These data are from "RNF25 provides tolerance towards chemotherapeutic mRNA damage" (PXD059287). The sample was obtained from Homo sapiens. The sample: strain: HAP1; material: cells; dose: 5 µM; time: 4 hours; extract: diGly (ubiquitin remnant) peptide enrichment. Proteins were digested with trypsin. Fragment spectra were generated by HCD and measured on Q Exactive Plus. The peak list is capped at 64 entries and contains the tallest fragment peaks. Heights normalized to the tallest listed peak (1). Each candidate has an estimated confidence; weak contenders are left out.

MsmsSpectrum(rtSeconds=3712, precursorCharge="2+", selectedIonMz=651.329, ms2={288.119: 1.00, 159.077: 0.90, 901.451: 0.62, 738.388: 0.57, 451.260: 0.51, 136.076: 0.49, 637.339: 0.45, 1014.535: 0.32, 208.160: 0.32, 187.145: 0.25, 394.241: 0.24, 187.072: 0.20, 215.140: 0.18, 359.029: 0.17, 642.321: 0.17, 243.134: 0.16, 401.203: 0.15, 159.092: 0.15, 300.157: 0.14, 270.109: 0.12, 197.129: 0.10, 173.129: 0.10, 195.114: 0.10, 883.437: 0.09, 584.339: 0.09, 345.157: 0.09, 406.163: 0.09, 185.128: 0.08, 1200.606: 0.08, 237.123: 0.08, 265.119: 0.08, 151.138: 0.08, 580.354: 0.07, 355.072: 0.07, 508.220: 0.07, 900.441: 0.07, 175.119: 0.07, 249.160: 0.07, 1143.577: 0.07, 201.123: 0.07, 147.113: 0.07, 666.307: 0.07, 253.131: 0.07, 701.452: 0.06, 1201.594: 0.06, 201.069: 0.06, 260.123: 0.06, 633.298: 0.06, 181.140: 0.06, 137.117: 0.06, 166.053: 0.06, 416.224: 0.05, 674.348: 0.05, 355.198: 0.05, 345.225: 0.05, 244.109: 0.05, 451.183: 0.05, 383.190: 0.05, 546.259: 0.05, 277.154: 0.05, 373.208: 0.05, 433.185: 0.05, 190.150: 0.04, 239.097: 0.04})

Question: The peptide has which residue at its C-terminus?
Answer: Lysine (K)

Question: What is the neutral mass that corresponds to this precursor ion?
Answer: 1300.643 Da, obtained as 2 × (m/z − 1.00728).

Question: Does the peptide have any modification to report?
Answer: Yes. What should be reported: a SILAC label on K11.

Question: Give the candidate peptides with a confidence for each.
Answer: TGELYTWGWGK[Label:2H(4)]
Probability: 0.99

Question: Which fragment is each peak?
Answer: y1 at 151.14, y2 at 208.16, y3 at 394.24, y4 at 451.26, y5 at 637.34, y6 at 738.39, y7 at 901.45, y8 at 1014.54, y9 at 1143.58, y10 at 1200.61, b2 at 159.08, b3 at 288.12, b4 at 401.20, y2-18 at 190.15, y7-18 at 883.44, b3-18 at 270.11, b4-18 at 383.19, b5-18 at 546.26, a3 at 260.12, a4 at 373.21, prec-18^2 at 642.32, int(GE) at 187.07, int(EL-28) at 215.14, int(YT-28) at 237.12, int(EL) at 243.13, int(WG) at 244.11, int(LY-28) at 249.16, int(YT) at 265.12, int(LY) at 277.15, int(GEL) at 300.16, int(TWG) at 345.16, int(YTWG) at 508.22, immonium Y at 136.08, immonium W at 159.09

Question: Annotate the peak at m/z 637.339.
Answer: You are looking at y5 at m/z 637.339, which corresponds to the last 5 residues (WGWGK), charge 1+.

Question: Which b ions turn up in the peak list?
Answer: b2, b3 and b4.

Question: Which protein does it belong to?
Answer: RCC1 domain-containing protein 1 (RCCD1, A6NED2), residues 318 to 328.

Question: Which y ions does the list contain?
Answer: y1, y2, y3, y4, y5, y6, y7, y8, y9 and y10.